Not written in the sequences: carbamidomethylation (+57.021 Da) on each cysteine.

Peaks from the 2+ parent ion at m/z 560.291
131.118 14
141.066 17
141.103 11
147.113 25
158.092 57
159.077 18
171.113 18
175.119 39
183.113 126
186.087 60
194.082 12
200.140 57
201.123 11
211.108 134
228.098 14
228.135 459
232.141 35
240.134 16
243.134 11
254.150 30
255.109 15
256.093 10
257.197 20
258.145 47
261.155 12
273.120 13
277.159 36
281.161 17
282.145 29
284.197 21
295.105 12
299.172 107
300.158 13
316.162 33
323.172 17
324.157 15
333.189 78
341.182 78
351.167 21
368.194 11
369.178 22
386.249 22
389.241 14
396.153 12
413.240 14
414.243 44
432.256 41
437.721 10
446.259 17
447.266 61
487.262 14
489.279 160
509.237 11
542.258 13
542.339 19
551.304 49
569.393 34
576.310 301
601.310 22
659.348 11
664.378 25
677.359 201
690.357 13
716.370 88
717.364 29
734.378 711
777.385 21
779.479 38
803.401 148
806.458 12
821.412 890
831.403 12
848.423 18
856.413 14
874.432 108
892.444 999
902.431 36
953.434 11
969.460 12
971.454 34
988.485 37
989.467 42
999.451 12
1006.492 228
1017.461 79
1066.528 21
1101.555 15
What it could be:
* LNASGTSGVTGR, moderate, 75%
Peak assignments: {"175.12": "y1", "232.14": "y2", "333.19": "y3", "432.26": "y4", "489.28": "y5", "576.31": "y6", "677.36": "y7", "734.38": "y8", "821.41": "y9", "892.44": "y10", "1006.49": "y11", "228.14": "b2", "299.17": "b3", "158.09": "y1-NH3", "316.16": "y3-NH3", "414.24": "y4-H2O", "659.35": "y7-H2O", "716.37": "y8-H2O", "803.40": "y9-H2O", "874.43": "y10-H2O", "437.72": "y10-H2O++", "988.49": "y11-H2O", "989.47": "y11-NH3", "211.11": "b2-NH3", "281.16": "b3-H2O", "282.15": "b3-NH3", "368.19": "b4-H2O", "369.18": "b4-NH3", "200.14": "a2", "141.07": "internal AS-H2O", "159.08": "internal AS", "183.11": "internal VT-H2O", "186.09": "internal NA", "201.12": "internal VT", "240.13": "internal GVT-H2O", "255.11": "internal NAS-H2O", "258.15": "internal GVT", "273.12": "internal NAS"}

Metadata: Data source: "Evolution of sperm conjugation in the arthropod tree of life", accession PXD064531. Recorded for this sample: organism: Cuerna striata; material: spermatostyles (pooled from several males); extract: SDS-PAGE gel slice, in-gel tryptic digest; fraction: gel slice 2. Proteins were subjected to digestion with trypsin. The mass spectrometer was Orbitrap Fusion Lumos.